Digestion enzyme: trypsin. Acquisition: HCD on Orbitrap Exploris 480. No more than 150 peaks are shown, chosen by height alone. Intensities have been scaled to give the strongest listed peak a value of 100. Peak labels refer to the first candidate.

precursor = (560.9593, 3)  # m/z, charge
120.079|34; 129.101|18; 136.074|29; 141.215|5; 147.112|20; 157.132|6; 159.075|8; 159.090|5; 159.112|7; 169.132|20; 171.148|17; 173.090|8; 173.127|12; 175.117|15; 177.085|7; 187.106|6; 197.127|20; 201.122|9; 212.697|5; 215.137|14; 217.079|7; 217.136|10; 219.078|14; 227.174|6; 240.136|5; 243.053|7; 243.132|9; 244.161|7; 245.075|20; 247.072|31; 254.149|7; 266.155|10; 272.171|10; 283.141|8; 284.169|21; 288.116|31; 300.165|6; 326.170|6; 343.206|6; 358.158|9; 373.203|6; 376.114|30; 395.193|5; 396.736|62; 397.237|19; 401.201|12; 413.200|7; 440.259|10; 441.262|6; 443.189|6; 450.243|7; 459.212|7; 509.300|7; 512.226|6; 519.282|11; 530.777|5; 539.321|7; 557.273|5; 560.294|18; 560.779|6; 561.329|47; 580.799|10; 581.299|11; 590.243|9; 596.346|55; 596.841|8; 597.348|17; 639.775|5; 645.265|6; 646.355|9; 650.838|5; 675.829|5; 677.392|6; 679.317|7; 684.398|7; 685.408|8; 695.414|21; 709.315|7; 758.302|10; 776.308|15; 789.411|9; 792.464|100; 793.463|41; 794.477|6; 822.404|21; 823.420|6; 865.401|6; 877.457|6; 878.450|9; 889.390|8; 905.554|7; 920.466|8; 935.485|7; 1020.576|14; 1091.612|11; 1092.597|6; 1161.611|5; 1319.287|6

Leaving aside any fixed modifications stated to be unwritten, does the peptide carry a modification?
None.

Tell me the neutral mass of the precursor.
Evaluating 3 × (m/z − 1.00728) gives 1679.856 Da.

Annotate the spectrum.
mz,ion
147.112,y1
284.169,y2
440.259,y4
539.321,y5
596.346,y6
695.414,y7
792.464,y8
396.736,y8++
905.554,y9
1020.576,y10
1091.612,y11
247.072,b2
376.114,b3
590.243,b5
776.308,b7
889.390,b8
129.101,y1-H2O
758.302,b7-H2O
219.078,a2
254.149,int(PVG)
288.116,int(TAD)
326.170,int(DLP)
358.158,int(DEL)
401.201,int(LTAD)
509.300,int(PVGVGV)
397.237,y8++ 13C
441.262,y4 13C
597.348,y6 13C
793.463,y8 13C

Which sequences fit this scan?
{"MDELTADLPVGVGVHK": "99%"}

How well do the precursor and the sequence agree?
Taking 560.9590 as the calculated m/z, the error equals +0.5 ppm.